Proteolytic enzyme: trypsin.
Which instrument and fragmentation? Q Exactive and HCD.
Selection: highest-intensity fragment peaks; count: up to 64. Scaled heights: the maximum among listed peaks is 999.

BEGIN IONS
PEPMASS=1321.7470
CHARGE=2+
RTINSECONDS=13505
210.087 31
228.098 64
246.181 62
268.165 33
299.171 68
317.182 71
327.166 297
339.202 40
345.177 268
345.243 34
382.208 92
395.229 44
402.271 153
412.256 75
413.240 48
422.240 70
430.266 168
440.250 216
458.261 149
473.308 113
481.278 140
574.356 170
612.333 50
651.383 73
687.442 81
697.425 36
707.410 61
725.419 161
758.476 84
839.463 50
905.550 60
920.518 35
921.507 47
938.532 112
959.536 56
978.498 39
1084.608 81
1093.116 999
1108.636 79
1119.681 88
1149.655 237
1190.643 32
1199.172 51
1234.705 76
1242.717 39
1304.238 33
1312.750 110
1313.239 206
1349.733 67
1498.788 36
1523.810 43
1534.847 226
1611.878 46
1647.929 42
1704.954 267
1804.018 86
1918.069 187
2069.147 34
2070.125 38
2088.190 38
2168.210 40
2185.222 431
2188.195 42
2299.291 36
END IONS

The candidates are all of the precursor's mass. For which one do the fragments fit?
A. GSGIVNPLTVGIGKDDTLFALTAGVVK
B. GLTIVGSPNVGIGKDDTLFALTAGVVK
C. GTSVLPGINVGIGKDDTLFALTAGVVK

Option C, GTSVLPGINVGIGKDDTLFALTAGVVK. Matched ions (b and y): 21 for A, 24 for B and 28 for C.

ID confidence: high
Matched peaks: b3-H2O = 228.098, y2 = 246.181, internal LPG = 268.165, a4 = 317.182, b4-H2O = 327.166, b4 = 345.177, internal PGIN = 382.208, y4 = 402.271, a5 = 430.266, b5-H2O = 440.250, b5 = 458.261, y5 = 473.308, internal PGINV = 481.278, y6 = 574.356, b7 = 612.333, y7 = 687.442, a8 = 697.425, b8-H2O = 707.410, b8 = 725.419, y8 = 758.476, b9 = 839.463, y9 = 905.550, b10-H2O = 920.518, b10-NH3 = 921.507, b10 = 938.532, y19++ = 959.536, y22-NH3++ = 1084.608, y22++ = 1093.116, b12 = 1108.636, y11 = 1119.681, y23++ = 1149.655, b25-NH3++ = 1190.643, y12 = 1234.705, y25++ = 1242.717, p-NH3++ = 1313.239, y13 = 1349.733, b16 = 1523.810, y15 = 1534.847, y16 = 1647.929, y17 = 1704.954, y18 = 1804.018, y19 = 1918.069, y22-NH3 = 2168.210, y22 = 2185.222